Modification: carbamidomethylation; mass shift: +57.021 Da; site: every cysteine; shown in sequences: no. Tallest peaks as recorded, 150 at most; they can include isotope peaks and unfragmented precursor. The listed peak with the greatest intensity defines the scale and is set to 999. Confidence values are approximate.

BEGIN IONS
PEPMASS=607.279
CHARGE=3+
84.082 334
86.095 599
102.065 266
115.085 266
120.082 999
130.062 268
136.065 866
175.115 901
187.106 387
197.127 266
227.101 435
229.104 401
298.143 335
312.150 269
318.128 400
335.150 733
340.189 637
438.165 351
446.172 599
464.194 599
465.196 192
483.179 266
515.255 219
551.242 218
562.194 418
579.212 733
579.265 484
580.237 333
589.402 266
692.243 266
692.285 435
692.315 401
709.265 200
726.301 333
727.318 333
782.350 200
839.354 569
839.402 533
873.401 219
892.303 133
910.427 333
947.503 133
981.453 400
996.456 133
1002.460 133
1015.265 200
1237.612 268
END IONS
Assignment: AAENNPELAAFIDECR - 99%
PTMs: only the fixed ones; Bond coverage: 8 of 15; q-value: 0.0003; Residues the ladder does not order: A1-E7, C15-R16
Annotated peaks: y2 at 335.150; y3 at 464.194; y4 at 579.212; y5 at 692.315; b7 at 726.301; b8 at 839.402; b9 at 910.427; b10 at 981.453; y2-NH3 at 318.128; y4-NH3 at 562.194; b5-NH3 at 483.179; b6-NH3 at 580.237; b7-NH3 at 709.265; a2 at 115.085; int. PE at 227.101; int. PEL at 340.189; Imm-L/I at 86.095; Imm-F at 120.082; y3 iso1 at 465.196

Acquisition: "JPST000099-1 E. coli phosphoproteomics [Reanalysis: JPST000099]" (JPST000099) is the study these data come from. Sample organism: Escherichia coli. Conditions of this sample: extract: phosphopeptide enrichment. Digestion enzyme: trypsin. Data acquired on TripleTOF 5600.